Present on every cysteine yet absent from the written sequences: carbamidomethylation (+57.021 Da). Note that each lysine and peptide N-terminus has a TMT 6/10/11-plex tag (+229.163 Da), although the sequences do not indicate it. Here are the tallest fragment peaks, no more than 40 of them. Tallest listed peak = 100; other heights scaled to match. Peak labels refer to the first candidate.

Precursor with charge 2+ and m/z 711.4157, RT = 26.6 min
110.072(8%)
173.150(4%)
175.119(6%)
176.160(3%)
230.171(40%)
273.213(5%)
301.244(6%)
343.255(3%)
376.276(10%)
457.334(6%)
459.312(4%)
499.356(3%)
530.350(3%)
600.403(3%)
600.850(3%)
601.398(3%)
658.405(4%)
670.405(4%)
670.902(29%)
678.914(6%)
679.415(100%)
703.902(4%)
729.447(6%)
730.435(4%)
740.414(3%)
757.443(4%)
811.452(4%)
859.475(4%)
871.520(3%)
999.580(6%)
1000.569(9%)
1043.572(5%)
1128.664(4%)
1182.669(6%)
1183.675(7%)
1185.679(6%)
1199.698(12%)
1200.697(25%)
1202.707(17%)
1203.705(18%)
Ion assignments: cleaved tag 230.171, b1 343.255, y1 376.276, y2-CH4SO 459.312, b2 499.356, y3-CH4SO 530.350, a3 600.403, p-CH4SO++ 679.415, a4 729.447, b4-NH3 740.414, b4 757.443, b5-NH3 811.452, y6-CH4SO 859.475
First choice: LREEAAM[+15.9949]K
Confidence: 90%
Modified residues: oxidation on M7; Precursor mass error: +3.8 ppm; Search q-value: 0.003; Neutral mass: 1420.817 Da; Stretches of unproven order: A5-M7

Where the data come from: Source organism: Mus musculus. The sample: material: skeletal muscle. Enzyme: trypsin. Run on Q Exactive HF.